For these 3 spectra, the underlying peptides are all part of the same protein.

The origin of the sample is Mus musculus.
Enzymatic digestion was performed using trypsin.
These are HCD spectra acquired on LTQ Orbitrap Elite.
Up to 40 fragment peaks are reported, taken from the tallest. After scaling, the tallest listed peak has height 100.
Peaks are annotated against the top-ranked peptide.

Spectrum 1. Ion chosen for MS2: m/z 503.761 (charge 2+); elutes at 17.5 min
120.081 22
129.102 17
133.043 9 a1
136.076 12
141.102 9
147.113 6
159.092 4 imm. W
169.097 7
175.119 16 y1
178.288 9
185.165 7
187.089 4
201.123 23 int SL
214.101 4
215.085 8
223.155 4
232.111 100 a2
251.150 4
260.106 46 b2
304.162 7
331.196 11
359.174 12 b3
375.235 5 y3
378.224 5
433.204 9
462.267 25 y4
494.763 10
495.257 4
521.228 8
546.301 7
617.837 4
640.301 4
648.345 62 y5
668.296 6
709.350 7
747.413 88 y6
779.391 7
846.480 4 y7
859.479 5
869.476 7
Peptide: C[+57.0215]VVWSSLR, probability 0.99

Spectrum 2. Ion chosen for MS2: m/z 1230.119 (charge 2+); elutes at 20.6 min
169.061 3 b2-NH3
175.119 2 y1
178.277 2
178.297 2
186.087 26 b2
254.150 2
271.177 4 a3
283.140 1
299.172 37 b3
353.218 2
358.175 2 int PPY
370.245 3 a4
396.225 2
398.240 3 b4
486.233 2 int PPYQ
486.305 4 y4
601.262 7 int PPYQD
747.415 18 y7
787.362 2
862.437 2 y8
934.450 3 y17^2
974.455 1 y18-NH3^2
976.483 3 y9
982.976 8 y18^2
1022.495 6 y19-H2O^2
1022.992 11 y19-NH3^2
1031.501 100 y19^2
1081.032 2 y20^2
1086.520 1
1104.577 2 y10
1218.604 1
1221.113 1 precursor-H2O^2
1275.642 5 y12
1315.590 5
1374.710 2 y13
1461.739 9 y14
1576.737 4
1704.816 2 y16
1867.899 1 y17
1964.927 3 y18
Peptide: ANLVPPYQDSVGNKNDGGFPLTR, probability 0.99

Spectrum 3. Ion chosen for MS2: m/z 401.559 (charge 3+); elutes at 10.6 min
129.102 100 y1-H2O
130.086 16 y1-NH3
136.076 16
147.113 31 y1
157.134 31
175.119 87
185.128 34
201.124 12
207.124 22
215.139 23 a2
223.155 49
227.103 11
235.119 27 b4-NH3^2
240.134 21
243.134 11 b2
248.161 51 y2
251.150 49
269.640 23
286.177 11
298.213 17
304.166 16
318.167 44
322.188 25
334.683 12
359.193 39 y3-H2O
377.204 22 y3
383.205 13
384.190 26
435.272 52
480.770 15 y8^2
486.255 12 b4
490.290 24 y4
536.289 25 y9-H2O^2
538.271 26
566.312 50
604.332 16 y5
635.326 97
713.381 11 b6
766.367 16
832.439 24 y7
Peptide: LEKDLNIETK, probability 0.99
Further peaks fit a co-eluting peptide: HLALMPHPER (3+), giving y1 175.12, b2 251.15, b3 322.19, b4 435.27, y4 538.27, b5 566.31, y5 635.33, y6 766.37

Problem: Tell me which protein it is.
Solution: Tudor domain-containing protein 6 (Tdrd6, P61407).